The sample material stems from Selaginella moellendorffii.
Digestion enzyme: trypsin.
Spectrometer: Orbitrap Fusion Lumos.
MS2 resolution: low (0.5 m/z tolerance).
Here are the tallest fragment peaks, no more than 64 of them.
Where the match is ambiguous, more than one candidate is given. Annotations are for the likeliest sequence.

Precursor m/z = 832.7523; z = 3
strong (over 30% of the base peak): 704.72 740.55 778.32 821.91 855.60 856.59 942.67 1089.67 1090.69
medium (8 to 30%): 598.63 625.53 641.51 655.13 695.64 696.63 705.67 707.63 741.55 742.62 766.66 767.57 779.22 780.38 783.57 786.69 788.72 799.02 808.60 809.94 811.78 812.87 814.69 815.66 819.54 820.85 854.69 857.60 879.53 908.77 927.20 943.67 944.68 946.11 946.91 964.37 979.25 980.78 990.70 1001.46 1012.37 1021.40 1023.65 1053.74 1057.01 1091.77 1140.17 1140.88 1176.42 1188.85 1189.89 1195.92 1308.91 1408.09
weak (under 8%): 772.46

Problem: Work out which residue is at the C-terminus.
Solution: K = lysine.

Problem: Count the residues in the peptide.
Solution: A total of 26 residues.

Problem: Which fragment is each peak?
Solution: 598.63 -> b(15)^2; 625.53 -> y(5)-18; 641.51 -> b(7); 655.13 -> b(16)^2; 704.72 -> b(17)^2; 740.55 -> y(6); 741.55 -> y(6)+i; 778.32 -> b(18)^2; 783.57 -> b(9); 821.91 -> b(19)^2 or y(16)^2; 854.69 -> b(10); 855.60 -> y(7); 856.59 -> y(7)+i; 942.67 -> y(8); 943.67 -> y(8)+i; 964.37 -> y(20)^2; 1001.46 -> b(22)^2; 1021.40 -> y(21)^2; 1053.74 -> b(13); 1057.01 -> y(22)^2; 1089.67 -> y(9); 1090.69 -> y(9)+i; 1140.17 -> b(24)^2; 1188.85 -> y(10); 1189.89 -> y(10)+i; 1308.91 -> b(16)

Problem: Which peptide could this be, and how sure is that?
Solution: GDIVANAAAAGAAAALVFSDPFDYAK
Est. probability: 99%
Other candidates: n/a

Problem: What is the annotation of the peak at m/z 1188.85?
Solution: Identity of m/z 1188.85: y(10) - the last 10 residues (VFSDPFDYAK), charge 1+.

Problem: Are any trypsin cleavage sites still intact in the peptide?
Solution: No site was missed.

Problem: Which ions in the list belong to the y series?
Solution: y6, y7, y8, y9, y10, y20, y21 and y22.